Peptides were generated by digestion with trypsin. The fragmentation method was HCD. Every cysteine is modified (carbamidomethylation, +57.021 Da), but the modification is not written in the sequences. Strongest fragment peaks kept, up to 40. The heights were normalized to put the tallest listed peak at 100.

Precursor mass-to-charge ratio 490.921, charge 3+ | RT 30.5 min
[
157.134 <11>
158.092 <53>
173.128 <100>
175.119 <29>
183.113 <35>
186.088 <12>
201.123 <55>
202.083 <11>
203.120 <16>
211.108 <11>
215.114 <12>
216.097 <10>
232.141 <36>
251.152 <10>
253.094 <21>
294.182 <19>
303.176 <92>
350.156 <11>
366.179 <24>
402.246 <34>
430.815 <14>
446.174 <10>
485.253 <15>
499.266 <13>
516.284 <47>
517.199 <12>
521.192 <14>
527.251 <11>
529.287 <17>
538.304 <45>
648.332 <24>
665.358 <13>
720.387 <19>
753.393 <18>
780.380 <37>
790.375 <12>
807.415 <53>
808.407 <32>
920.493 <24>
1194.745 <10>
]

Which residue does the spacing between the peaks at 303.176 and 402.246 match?
With a residue mass of 99.068, valine (V) matches the gap of 99.070.

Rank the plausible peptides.
NALDHLSGFNVAGR 0.99

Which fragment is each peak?
158.092,a2
173.128,LS-CO internal
175.119,y1
183.113,LS-H2O internal
186.088,b2
201.123,LS internal
215.114,y2-NH3
232.141,y2
251.152,HL internal
253.094,DH internal
303.176,y3
366.179,LDH internal
402.246,y4
485.253,p-NH3^3+
499.266,y5-NH3
516.284,y5
529.287,y10^2+
720.387,y7
790.375,b8-H2O
807.415,y8
808.407,b8
920.493,y9

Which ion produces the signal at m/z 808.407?
Assignment for m/z 808.407: b8, i.e. the first 8 residues (NALDHLSG), charge 1+.

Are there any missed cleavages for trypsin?
None present.

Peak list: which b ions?
b2 and b8.

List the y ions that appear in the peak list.
y1, y2, y3, y4, y5, y7, y8, y9 and y10.